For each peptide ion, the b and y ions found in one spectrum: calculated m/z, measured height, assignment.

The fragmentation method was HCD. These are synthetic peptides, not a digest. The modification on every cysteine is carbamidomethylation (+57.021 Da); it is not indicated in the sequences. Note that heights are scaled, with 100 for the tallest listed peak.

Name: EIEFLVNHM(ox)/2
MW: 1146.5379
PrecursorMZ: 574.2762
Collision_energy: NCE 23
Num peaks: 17
166.053 10 y1+
243.134 29 b2+
303.112 11 y2+
315.157 2 y5++
372.177 22 b3+
388.692 12 y6++
417.155 63 y3+
453.213 12 y7++
509.755 4 y8++
516.224 100 y4+
519.245 13 b4+
629.308 73 y5+
632.329 9 b5+
731.397 4 b6+
776.376 58 y6+
905.419 63 y7+
982.499 3 b8+

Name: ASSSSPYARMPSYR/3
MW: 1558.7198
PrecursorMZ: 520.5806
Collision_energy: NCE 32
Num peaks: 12
159.076 14 b2+
175.119 9 y1+
405.208 1 y6++
425.214 1 y3+
440.727 4 y7++
522.267 14 y4+
570.785 57 y9++
614.301 32 y10++
653.308 4 y5+
657.817 46 y11++
701.333 100 y12++
744.849 30 y13++

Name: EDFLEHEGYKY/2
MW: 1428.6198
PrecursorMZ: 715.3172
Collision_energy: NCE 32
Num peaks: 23
182.081 29 y1+
245.077 100 b2+
310.176 66 y2+
392.145 58 b3+
398.685 5 y6++
473.239 6 y3+
505.229 11 b4+
519.748 9 y8++
530.261 27 y4+
593.282 23 y9++
624.780 18 b10++
634.272 13 b5+
650.796 13 y10++
659.304 28 y5+
771.331 26 b6+
796.362 66 y6+
900.373 25 b7+
925.405 57 y7+
957.395 40 b8+
1038.489 39 y8+
1120.458 35 b9+
1185.557 16 y9+
1248.553 3 b10+

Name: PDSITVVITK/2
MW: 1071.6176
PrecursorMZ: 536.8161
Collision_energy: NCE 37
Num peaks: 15
147.113 44 y1+
213.087 100 b2+
248.160 94 y2+
300.119 83 b3+
361.245 57 y3+
413.203 13 b4+
460.313 48 y4+
514.251 11 b5+
559.381 18 y5+
613.319 19 b6+
660.429 61 y6+
712.388 11 b7+
773.513 13 y7+
860.545 38 y8+
975.572 42 y9+

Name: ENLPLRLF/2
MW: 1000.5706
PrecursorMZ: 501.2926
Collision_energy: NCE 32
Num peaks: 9
166.086 10 y1+
244.093 28 b2+
323.208 23 y5++
435.271 6 y3+
548.355 14 y4+
645.408 100 y5+
723.415 1 b6+
758.492 12 y6+
872.535 2 y7+

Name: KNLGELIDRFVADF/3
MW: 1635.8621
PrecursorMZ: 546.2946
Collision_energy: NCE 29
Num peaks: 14
166.086 55 y1+
243.145 1 b2+
281.113 26 y2+
352.150 4 y3+
356.229 1 b3+
520.298 4 b9++
542.293 7 b5+
593.833 9 b10++
643.367 35 b11++
655.377 14 b6+
678.885 40 b12++
736.399 100 b13++
869.415 6 y7+
982.499 1 y8+

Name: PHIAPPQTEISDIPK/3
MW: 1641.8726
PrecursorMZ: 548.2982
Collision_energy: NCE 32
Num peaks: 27
147.113 9 y1+
210.124 2 b4++
235.119 59 b2+
244.166 100 y2+
258.650 56 b5++
307.176 27 b6++
348.203 18 b3+
357.250 15 y3+
371.206 17 b7++
419.240 100 b4+
421.730 9 b8++
472.277 6 y4+
486.251 4 b9++
516.293 92 b5+
559.309 44 y5+
564.301 4 y10++
612.827 11 y11++
613.346 15 b6+
643.822 1 b12++
672.393 60 y6+
741.404 26 b7+
801.435 33 y7+
842.452 4 b8+
902.483 63 y8+
971.495 9 b9+
1030.542 4 y9+
1127.594 1 y10+

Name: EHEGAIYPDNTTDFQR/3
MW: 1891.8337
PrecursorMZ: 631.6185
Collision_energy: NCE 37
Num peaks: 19
175.119 30 y1+
267.109 57 b2+
303.178 10 y2+
396.151 28 b3+
450.246 84 y3+
453.173 15 b4+
524.210 100 b5+
547.249 14 y9++
565.273 40 y4+
637.294 91 b6+
666.321 68 y5+
749.352 4 y13++
767.368 35 y6+
800.357 31 b7+
881.411 52 y7+
882.403 14 y15++
996.438 44 y8+
1012.437 2 b9+
1093.491 39 y9+

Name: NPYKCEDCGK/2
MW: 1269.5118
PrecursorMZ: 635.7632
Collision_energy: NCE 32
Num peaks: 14
147.113 38 y1+
204.134 13 y2+
212.103 8 b2+
364.165 43 y3+
375.166 25 b3+
448.684 6 y7++
479.192 16 y4+
530.215 21 y8++
578.742 100 y9++
608.234 12 y5+
768.265 91 y6+
896.360 47 y7+
1059.423 27 y8+
1156.476 7 y9+

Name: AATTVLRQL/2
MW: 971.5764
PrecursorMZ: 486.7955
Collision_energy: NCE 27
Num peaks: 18
132.102 4 y1+
143.081 22 b2+
244.129 13 b3+
260.160 3 y2+
314.711 3 y5++
345.177 3 b4+
365.235 3 y6++
415.758 5 y7++
416.262 28 y3+
421.248 2 b8++
444.245 3 b5+
529.346 100 y4+
628.414 75 y5+
713.430 9 b7+
729.462 62 y6+
830.509 44 y7+
841.489 5 b8+
901.547 4 y8+

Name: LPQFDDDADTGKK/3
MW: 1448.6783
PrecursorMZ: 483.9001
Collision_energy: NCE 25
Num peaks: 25
147.113 5 y1+
211.144 13 b2+
217.142 13 y4++
274.656 11 y5++
310.174 26 y6++
332.229 8 y3+
339.203 3 b3+
367.688 13 y7++
425.201 8 y8++
433.277 29 y4+
482.715 8 y9++
486.271 5 b4+
548.304 37 y5+
556.249 26 y10++
601.298 5 b5+
619.341 13 y6+
620.278 26 y11++
668.804 100 y12++
716.325 8 b6+
734.368 5 y7+
831.352 26 b7+
849.395 3 y8+
964.422 3 y9+
1017.416 3 b9+
1111.490 5 y10+

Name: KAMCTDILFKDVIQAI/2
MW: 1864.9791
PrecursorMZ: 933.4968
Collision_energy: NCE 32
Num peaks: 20
132.102 24 y1+
200.139 8 b2+
203.139 7 y2+
331.198 25 y3+
444.282 7 y4+
491.210 9 b4+
592.258 9 b5+
662.325 100 b11++
707.285 29 b6+
711.860 41 b12++
768.402 13 b13++
786.472 11 y7+
820.369 45 b7+
832.431 19 b14++
867.950 17 b15++
1046.625 7 y9+
1080.522 51 b9+
1323.644 9 b11+
1422.712 15 b12+
1535.814 9 y13+